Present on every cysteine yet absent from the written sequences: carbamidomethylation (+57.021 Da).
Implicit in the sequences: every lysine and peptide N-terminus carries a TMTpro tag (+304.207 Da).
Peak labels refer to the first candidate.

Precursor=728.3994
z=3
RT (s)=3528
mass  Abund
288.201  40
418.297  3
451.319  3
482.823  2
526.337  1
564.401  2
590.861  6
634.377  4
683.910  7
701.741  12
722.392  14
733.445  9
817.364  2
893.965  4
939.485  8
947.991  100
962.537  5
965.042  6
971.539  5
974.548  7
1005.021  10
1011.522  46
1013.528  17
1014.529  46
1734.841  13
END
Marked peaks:
mz,ion
288.201,y2
418.297,b1
482.823,b3(2+)
526.337,b4(2+)
590.861,b5(2+)
634.377,b6(2+)
683.910,b7(2+)
733.445,b8(2+)
947.991,b11(2+)
939.485,b11-NH3(2+)
722.392,parent-NH3(3+)
Candidate: INKSESVVY(+79.97)ADIR isolated at M+1
Conf.: near certain, 99%
Chemical formula: C81[13C]14H159N20[15N]4O31P
Backbone bonds with an ion: 8 of 12
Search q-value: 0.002
Protein: Myelin protein zero-like protein 1 (MPZL1, O95297)
Residues: 255-267
Taxon: Homo sapiens
Observed mass: 2182.176 Da (M+1 peak)
Residues whose order the peaks leave open: N2-K3, Y9-D11, I12-R13

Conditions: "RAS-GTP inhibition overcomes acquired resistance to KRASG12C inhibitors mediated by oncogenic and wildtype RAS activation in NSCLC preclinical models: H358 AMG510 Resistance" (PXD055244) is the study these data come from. The sample was taken from Homo sapiens. Cleaved with trypsin. Instrument used: Q Exactive.